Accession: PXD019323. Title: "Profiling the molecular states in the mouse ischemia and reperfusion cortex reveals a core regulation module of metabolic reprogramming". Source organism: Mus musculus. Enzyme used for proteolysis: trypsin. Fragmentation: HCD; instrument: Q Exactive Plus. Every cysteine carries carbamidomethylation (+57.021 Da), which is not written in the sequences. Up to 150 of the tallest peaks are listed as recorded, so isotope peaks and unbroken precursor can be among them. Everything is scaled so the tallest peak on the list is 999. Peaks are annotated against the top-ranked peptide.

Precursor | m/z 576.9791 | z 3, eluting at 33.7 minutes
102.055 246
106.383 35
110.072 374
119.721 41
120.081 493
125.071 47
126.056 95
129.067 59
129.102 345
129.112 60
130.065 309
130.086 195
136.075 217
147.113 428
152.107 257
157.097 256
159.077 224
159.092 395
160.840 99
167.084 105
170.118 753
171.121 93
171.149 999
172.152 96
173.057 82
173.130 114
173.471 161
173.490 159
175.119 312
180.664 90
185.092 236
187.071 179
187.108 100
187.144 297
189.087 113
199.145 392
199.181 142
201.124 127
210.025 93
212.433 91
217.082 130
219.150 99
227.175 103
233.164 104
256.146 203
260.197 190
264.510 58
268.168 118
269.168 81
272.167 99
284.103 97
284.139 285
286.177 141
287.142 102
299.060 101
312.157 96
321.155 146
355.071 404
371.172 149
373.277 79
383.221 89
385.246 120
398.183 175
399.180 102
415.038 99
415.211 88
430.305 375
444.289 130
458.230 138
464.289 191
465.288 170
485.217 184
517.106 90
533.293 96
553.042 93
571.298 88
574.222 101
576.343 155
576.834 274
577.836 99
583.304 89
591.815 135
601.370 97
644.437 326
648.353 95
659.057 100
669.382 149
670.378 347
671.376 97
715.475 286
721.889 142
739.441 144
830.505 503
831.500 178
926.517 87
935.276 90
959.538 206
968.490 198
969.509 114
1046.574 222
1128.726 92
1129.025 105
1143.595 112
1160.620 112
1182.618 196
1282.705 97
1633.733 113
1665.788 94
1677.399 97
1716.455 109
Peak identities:
y1: 147.113
y2: 260.197
y3: 373.277
y3(2+): 187.144
y4: 430.305
y5: 644.437
y6: 715.475
y7: 830.505
y8: 959.538
y9: 1046.574
y10: 1160.620
b2: 199.145
b3: 286.177
y1-H2O: 129.102
y1-NH3: 130.086
y10-NH3: 1143.595
b3-H2O: 268.168
a2: 171.149
precursor-NH3(3+): 571.298
int SPW: 371.172
int K(hib)GL: 385.246
int PWN: 398.183
int SPWN: 485.217
imm E: 102.055
imm W: 159.092
a2 13C: 172.152
Putative peptide: VVSPWNSEDAK(hib)GLIK
Match confidence: 90%
Modifications: hydroxyisobutyrylation on K11; Monoisotopic mass: 1727.9094 Da; Intensity explained: 35%; Bond coverage: 12 of 14; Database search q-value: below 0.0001; Protein match: Pyruvate dehydrogenase E1 component subunit beta, mitochondrial (Pdhb, Q9D051); Residues: 174-188; Organism: Mus musculus; Order not fixed by the main ion series: P4-W5